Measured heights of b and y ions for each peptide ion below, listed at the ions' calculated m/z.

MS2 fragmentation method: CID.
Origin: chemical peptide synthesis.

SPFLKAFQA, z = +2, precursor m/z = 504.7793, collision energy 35
185.092 15 b2
218.114 9 y2
332.160 25 b3
365.182 6 y3
396.226 4 b7++
412.737 49 y7++
436.219 5 y4
445.245 29 b4
460.255 100 b8++
461.263 50 y8++
564.314 52 y5
573.340 13 b5
644.377 10 b6
677.398 37 y6
791.445 38 b7
824.466 49 y7
919.504 7 b8

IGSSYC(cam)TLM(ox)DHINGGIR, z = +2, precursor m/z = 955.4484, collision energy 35
402.246 91 y4
516.289 55 y5
571.293 9 y10++
629.373 36 y6
701.832 18 y12++
766.432 100 y7
783.364 36 y13++
826.880 36 y14++
868.393 18 b16++
870.396 55 y15++
881.459 45 y8
882.403 73 b8
898.906 27 y16++
1028.494 55 y9
1029.438 36 b9
1141.578 36 y10
1144.465 45 b10
1242.626 45 y11
1281.524 45 b11
1394.608 100 b12
1402.657 45 y12
1508.651 9 b13
1735.778 18 b16

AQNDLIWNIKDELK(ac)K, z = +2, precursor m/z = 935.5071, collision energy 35
314.146 1 b3
317.218 6 y2
429.173 8 b4
430.302 8 y3
542.257 8 b5
559.345 15 y4
608.340 2 y9++
655.341 11 b6
656.338 11 b11++
664.882 3 y10++
674.372 22 y5
721.424 21 y11++
778.938 8 y12++
802.467 30 y6
835.959 26 y13++
841.420 7 b7
862.454 5 b14++
899.989 6 y14++
915.551 15 y7
955.463 4 b8
1029.594 40 y8
1068.547 11 b9
1196.642 1 b10
1215.673 100 y9
1311.669 18 b11
1328.757 33 y10
1440.712 9 b12
1441.841 18 y11
1553.796 9 b13
1556.868 3 y12
1670.911 3 y13
1723.901 3 b14

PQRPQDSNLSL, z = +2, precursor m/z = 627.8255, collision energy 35
219.134 9 y2
226.119 8 b2
332.218 4 y3
361.683 4 b6++
382.220 34 b3
405.199 2 b7++
446.261 2 y4
462.220 38 b8++
479.272 4 b4
515.270 8 y9++
518.762 95 b9++
533.293 18 y5
562.278 100 b10++
579.299 4 y10++
607.331 20 b5
722.358 34 b6
809.390 11 b7
873.431 21 y8
923.433 21 b8
1029.532 9 y9
1036.517 21 b9

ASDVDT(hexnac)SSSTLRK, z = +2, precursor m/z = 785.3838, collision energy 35
274.103 12 b3
303.214 3 y2
346.208 1 y6++
373.172 10 b4
389.725 4 y7++
488.199 47 b5
517.346 4 y4
541.788 22 y8++
604.378 30 y5
648.836 100 y10++
691.410 12 y6
706.349 15 y11++
712.331 3 b12++
749.865 7 y12++
778.442 10 y7
879.358 54 b7
966.390 2 b8
1082.569 64 y8
1197.596 18 y9
1296.664 1 y10
1423.655 8 b12

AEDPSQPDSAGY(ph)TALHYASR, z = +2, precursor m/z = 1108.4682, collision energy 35
496.251 3 y4
628.257 7 b6
633.310 7 y5
746.394 3 y6
794.843 6 y14++
817.432 3 y7
840.337 3 b8
902.389 17 y16++
918.479 4 y8
927.369 1 b9
942.378 11 b17++
950.915 100 y17++
998.406 2 b10
1008.428 6 y18++
1161.509 1 y9
1218.530 5 y10
1289.567 3 y11
1298.457 1 b12
1376.599 11 y12
1470.542 1 b14
1491.626 2 y13
1583.626 2 b15
1588.679 22 y14
1720.685 2 b16
1883.748 1 b17

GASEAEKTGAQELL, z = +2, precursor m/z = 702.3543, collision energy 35
245.186 4 y2
345.140 2 b4
374.229 7 y3
416.178 3 b5
430.248 1 y8++
451.714 1 b10++
502.287 7 y4
515.744 7 b11++
530.288 1 y10++
545.220 16 b6
573.324 6 y5
580.265 53 b12++
594.809 4 y11++
630.346 5 y6
636.807 100 b13++
638.325 13 y12++
673.315 26 b7
731.393 15 y7
774.363 13 b8
831.384 9 b9
859.488 15 y8
902.421 14 b10
988.531 12 y9
1030.480 20 b11
1059.568 7 y10
1159.523 16 b12

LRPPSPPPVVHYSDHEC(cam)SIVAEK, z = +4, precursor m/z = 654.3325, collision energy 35
270.192 10 b2
276.155 3 y2
323.692 2 y6++
324.695 17 b6++
347.193 7 y3
358.175 2 y9+++
367.245 1 b3
373.221 37 b7++
393.233 1 b11+++
421.748 17 b8++
425.528 1 y11+++
446.261 8 y4
447.587 3 b12+++
464.298 2 b4
468.229 3 y8++
471.282 12 b9++
476.598 1 b13+++
479.882 1 y12+++
520.816 16 b10++
525.568 24 y13+++
536.758 14 y9++
551.330 47 b5
558.591 15 y14+++
559.345 4 y5
560.627 14 b15+++
589.346 14 b11++
591.614 3 y15+++
594.272 7 y10++
603.641 17 b16+++
623.965 8 y16+++
637.788 17 y11++
646.377 16 y6
648.383 15 b6
656.984 3 b17+++
670.877 4 b12++
685.995 2 b18+++
688.667 76 y18+++
714.393 7 b13++
717.677 14 y19+++
719.319 28 y12++
723.690 8 b19+++
745.436 5 b7
750.028 3 y20+++
756.713 6 b20+++
771.907 11 b14++
780.392 8 b21+++
782.379 68 y21+++
787.849 40 y13++
806.408 11 y7
823.406 9 b22+++
834.413 4 y22+++
837.383 40 y14++
840.436 19 b15++
842.488 3 b8
886.917 14 y15++
904.958 4 b16++
935.450 100 y8
941.557 10 b9
983.970 49 y17++
984.973 26 b17++
1028.489 2 b18++
1032.496 6 y18++
1040.625 11 b10
1072.509 4 y9
1076.012 4 y19++
1085.031 3 b19++
1134.565 1 b20++
1274.568 3 y11

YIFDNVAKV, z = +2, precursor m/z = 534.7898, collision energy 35
246.181 8 y2
277.155 29 b2
317.218 3 y3
396.716 1 y7++
416.287 2 y4
424.223 4 b3
453.258 3 y8++
476.250 15 b8++
645.357 8 y6
653.293 1 b5
752.361 5 b6
792.425 100 y7
823.398 17 b7
905.509 2 y8
951.493 8 b8

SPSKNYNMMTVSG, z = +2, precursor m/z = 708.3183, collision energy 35
262.140 16 y3
272.124 5 b3
363.187 16 y4
400.219 44 b4
461.708 6 b8++
494.228 36 y5
514.262 16 b5
527.228 15 b9++
577.752 56 b10++
616.276 5 y11++
625.268 20 y6
627.286 100 b11++
664.802 19 y12++
670.802 94 b12++
677.325 46 b6
739.311 11 y7
791.368 35 b7
902.375 5 y8
922.409 72 b8
1016.418 7 y9
1053.449 83 b9
1144.513 3 y10
1154.497 57 b10
1231.545 5 y11
1253.565 22 b11

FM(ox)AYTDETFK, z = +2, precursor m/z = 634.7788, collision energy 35
294.181 2 y2
295.111 18 b2
366.148 12 b3
395.229 3 y3
524.271 6 y4
529.212 6 b4
639.298 3 y5
740.346 20 y6
745.286 3 b6
874.329 1 b7
903.409 29 y7
974.447 100 y8
975.376 43 b8
1121.482 2 y9
1122.445 2 b9